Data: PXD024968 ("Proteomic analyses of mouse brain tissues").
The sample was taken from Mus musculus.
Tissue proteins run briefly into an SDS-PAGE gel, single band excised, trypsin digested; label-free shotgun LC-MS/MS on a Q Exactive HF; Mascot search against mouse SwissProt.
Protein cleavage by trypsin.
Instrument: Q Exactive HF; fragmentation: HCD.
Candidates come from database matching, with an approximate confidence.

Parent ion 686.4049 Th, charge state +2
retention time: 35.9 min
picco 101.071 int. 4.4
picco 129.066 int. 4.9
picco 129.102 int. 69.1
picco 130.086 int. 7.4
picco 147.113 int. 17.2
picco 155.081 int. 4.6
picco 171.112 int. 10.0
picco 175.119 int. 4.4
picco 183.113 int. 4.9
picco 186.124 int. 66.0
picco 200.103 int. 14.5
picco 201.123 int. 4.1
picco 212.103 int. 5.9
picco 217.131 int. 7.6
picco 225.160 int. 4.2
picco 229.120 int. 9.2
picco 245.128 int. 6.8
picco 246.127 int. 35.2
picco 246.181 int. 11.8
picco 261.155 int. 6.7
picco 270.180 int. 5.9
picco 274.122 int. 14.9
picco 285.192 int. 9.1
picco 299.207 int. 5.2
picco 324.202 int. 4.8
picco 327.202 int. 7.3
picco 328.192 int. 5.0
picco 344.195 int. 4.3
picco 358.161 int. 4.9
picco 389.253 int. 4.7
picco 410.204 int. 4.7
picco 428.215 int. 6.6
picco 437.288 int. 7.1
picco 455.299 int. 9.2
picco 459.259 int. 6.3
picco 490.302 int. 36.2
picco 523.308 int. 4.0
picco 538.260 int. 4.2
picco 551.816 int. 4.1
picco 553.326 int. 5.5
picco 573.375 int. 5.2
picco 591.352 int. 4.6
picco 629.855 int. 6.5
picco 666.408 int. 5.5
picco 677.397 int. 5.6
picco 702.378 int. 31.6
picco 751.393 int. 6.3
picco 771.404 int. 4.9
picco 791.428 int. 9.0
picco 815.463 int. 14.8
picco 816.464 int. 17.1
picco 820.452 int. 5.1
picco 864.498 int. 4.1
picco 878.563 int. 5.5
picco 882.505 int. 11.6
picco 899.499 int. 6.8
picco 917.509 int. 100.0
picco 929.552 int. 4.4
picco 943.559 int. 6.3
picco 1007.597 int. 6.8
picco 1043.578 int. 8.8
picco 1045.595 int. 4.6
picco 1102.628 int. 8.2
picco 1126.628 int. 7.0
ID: IGVGKPSAATPFVK
Estimated probability: 99%
Modified residues: none; Precursor mass error: +2.2 ppm; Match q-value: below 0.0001; Protein match: Titin (Ttn, A2ASS6); Protein positions: 15060-15073; Taxon: Mus musculus
Fragment ions:
picco 101.071 int. 4.4 = unassigned
picco 129.066 int. 4.9 = unassigned
picco 129.102 int. 69.1 = y1-H2O
picco 130.086 int. 7.4 = y1-NH3
picco 147.113 int. 17.2 = y1
picco 155.081 int. 4.6 = unassigned
picco 171.112 int. 10.0 = b2
picco 175.119 int. 4.4 = unassigned
picco 183.113 int. 4.9 = unassigned
picco 186.124 int. 66.0 = unassigned
picco 200.103 int. 14.5 = unassigned
picco 201.123 int. 4.1 = unassigned
picco 212.103 int. 5.9 = unassigned
picco 217.131 int. 7.6 = unassigned
picco 225.160 int. 4.2 = unassigned
picco 229.120 int. 9.2 = unassigned
picco 245.128 int. 6.8 = unassigned
picco 246.127 int. 35.2 = unassigned
picco 246.181 int. 11.8 = y2
picco 261.155 int. 6.7 = unassigned
picco 270.180 int. 5.9 = b3
picco 274.122 int. 14.9 = unassigned
picco 285.192 int. 9.1 = int. VGK
picco 299.207 int. 5.2 = a4
picco 324.202 int. 4.8 = unassigned
picco 327.202 int. 7.3 = b4
picco 328.192 int. 5.0 = unassigned
picco 344.195 int. 4.3 = int. PFV
picco 358.161 int. 4.9 = unassigned
picco 389.253 int. 4.7 = unassigned
picco 410.204 int. 4.7 = unassigned
picco 428.215 int. 6.6 = int. PSAAT
picco 437.288 int. 7.1 = b5-H2O
picco 455.299 int. 9.2 = b5
picco 459.259 int. 6.3 = y9++
picco 490.302 int. 36.2 = y4
picco 523.308 int. 4.0 = y10++
picco 538.260 int. 4.2 = unassigned
picco 551.816 int. 4.1 = y11++
picco 553.326 int. 5.5 = unassigned
picco 573.375 int. 5.2 = unassigned
picco 591.352 int. 4.6 = y5
picco 629.855 int. 6.5 = y13++
picco 666.408 int. 5.5 = unassigned
picco 677.397 int. 5.6 = p-H2O++
picco 702.378 int. 31.6 = unassigned
picco 751.393 int. 6.3 = unassigned
picco 771.404 int. 4.9 = unassigned
picco 791.428 int. 9.0 = unassigned
picco 815.463 int. 14.8 = unassigned
picco 816.464 int. 17.1 = unassigned
picco 820.452 int. 5.1 = y8
picco 864.498 int. 4.1 = b10-H2O
picco 878.563 int. 5.5 = unassigned
picco 882.505 int. 11.6 = b10
picco 899.499 int. 6.8 = y9-H2O
picco 917.509 int. 100.0 = y9
picco 929.552 int. 4.4 = unassigned
picco 943.559 int. 6.3 = unassigned
picco 1007.597 int. 6.8 = unassigned
picco 1043.578 int. 8.8 = unassigned
picco 1045.595 int. 4.6 = y10
picco 1102.628 int. 8.2 = y11
picco 1126.628 int. 7.0 = b12